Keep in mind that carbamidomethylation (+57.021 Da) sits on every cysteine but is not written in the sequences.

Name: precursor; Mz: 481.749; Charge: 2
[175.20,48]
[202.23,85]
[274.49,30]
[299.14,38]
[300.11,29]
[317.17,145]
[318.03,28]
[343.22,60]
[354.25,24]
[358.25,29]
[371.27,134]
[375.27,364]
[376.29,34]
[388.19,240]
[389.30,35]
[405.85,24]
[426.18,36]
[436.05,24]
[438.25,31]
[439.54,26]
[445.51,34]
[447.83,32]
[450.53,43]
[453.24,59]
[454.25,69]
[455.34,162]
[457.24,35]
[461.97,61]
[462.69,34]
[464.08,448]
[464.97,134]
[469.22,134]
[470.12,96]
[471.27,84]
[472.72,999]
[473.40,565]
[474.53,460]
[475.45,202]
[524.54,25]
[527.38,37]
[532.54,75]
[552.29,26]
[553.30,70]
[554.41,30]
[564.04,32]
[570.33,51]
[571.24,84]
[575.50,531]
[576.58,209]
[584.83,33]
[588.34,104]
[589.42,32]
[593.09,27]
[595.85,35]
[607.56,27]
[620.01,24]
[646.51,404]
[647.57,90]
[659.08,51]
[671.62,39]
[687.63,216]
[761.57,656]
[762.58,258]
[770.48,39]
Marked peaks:
| m/z | ion |
|---|---|
| 472.72 | prec-H2O++ |
| 761.57 | y7+ |
| 575.50 | y5+ |
| 646.51 | y6+ |
| 375.27 | y3+ |
| 762.58 | y7+ isotope |
| 388.19 | b4+ |
| 576.58 | y5+ isotope |
| 317.17 | b3+ |
| 371.27 | b4-NH3+ |
| 588.34 | b6+ |
| 647.57 | y6+ isotope |
| 202.23 | b2+ |
| 570.33 | b6-H2O+ |
| 175.20 | y1+ |
| 770.48 | b8-H2O+ |
| 299.14 | b3-H2O+ |
| 389.30 | b4+ isotope |
| 376.29 | y3+ isotope |
| 589.42 | b6+ isotope |
Peptide call: SNDATVTVR (99%)
Mods: none; Theoretical neutral mass: 961.4829 Da; Bond coverage: 5 of 8; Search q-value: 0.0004; Neutral mass: 961.483 Da

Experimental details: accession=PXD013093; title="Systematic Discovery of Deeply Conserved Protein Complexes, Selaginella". Organism(s): Selaginella moellendorffii. Co-fractionation mass spectrometry of a native protein extract from the spike moss Selaginella moellendorffii to discover conserved protein complexes. One extract from green tissue was separated by size exclusion chromatography and by a triple-column ion exchange series, and each fraction was analysed by LC-MS/MS. Sample conditions: run type: fraction series; material: green tissue; extract: native protein extract, size exclusion chromatography; fraction: SEC fraction 33. Protease for the digest: trypsin. Instrument used: Orbitrap Fusion Lumos. Fragments were measured at unit resolution, so match them within 0.5 m/z.